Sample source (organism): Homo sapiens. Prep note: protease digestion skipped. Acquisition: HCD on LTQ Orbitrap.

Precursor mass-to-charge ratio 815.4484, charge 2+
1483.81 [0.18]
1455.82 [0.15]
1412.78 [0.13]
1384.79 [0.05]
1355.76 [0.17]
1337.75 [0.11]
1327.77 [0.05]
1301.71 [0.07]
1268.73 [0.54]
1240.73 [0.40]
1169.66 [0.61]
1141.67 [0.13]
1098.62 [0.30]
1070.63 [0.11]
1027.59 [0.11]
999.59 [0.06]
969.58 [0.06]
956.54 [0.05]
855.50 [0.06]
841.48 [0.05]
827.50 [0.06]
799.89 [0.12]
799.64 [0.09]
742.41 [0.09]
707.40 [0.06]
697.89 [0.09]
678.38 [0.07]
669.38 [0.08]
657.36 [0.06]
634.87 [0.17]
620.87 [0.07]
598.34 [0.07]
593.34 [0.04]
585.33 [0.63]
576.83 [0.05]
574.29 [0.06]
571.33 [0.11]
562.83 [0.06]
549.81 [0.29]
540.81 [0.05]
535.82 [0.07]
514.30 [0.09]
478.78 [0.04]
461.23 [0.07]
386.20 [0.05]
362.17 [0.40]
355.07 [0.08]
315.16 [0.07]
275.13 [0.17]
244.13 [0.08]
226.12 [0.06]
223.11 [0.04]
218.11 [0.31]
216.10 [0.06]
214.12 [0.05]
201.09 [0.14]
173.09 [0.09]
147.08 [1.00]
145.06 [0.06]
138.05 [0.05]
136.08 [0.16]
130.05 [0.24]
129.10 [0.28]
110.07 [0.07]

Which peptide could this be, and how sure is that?
* AEKGVRTLTAAAVSGAQ (confidence 0.99)

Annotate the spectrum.
147.08 = y1; 585.33 = b12(2+); 1169.66 = b12; 1268.73 = b13; 1240.73 = a13; 362.17 = y4; 218.11 = y2; 1098.62 = b11; 549.81 = b11(2+); 130.05 = y1-17; 1483.81 = b16; 275.13 = y3; 634.87 = b13(2+); 1355.76 = b14; 1455.82 = a16; 201.09 = b2; 1412.78 = b15; 1141.67 = a12; 1070.63 = a11; 1027.59 = b10; 1337.75 = b14-18; 173.09 = a2; 742.41 = b7; 697.89 = b15-18(2+); 514.30 = b10(2+); 244.13 = int(TAA); 669.38 = b14-18(2+); 461.23 = y5; 315.16 = int(EKG); 1301.71 = y14; 678.38 = b14(2+); 855.50 = b8; 145.06 = int(SG); 216.10 = int(SGA); 999.59 = a10; 226.12 = int(TAA-18); 827.50 = a8; 214.12 = int(AAA); 386.20 = b4; 956.54 = b9; 540.81 = b11-18(2+); 1327.77 = a14; 1384.79 = a15; 478.78 = b9(2+)